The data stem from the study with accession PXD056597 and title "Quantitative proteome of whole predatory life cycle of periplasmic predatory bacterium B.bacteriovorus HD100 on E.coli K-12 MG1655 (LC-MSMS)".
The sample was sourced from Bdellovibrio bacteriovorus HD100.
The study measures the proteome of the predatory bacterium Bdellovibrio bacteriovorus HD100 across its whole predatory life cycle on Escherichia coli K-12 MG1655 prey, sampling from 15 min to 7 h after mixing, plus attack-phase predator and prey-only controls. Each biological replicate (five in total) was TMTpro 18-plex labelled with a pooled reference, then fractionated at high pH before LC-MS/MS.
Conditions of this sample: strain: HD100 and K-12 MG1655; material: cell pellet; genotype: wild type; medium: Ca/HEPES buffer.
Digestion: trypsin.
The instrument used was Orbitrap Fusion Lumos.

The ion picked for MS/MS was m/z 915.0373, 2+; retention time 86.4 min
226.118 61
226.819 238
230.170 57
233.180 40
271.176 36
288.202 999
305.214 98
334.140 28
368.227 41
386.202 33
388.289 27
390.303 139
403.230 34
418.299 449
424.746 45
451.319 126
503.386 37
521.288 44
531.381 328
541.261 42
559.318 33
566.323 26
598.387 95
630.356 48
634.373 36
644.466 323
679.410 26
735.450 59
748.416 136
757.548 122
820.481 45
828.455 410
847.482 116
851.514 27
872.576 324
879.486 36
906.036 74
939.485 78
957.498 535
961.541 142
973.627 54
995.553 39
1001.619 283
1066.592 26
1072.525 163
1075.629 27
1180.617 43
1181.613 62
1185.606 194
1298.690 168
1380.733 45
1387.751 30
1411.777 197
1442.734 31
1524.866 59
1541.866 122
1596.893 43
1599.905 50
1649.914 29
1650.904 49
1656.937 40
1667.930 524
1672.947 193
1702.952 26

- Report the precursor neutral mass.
  1828.060 Da, the result of (m/z minus 1.00728) times 2.

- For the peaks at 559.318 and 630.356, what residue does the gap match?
  Gap: 71.038 | Match: alanine (A) | Residue mass: 71.037

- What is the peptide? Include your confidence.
  [TMTpro]-LLLLDEPTAGVDIR [0.99]

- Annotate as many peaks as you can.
  - 288.202: y2
- 403.230: y3
- 559.318: y5
- 630.356: y6
- 828.455: y8
- 957.498: y9
- 1072.525: y10
- 1185.606: y11
- 1298.690: y12
- 1411.777: y13
- 418.299: b1
- 531.381: b2
- 644.466: b3
- 757.548: b4
- 872.576: b5
- 1001.619: b6
- 1541.866: b12
- 271.176: y2-NH3
- 386.202: y3-NH3
- 939.485: y9-H2O
- 390.303: a1
- 503.386: a2
- 973.627: a6
- 906.036: parent-H2O^2+
- 541.261: int(PTAGVD)
- 305.214: tag ion

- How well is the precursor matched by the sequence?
  The theoretical value, m/z 915.0388, yields a relative error of -1.6 ppm.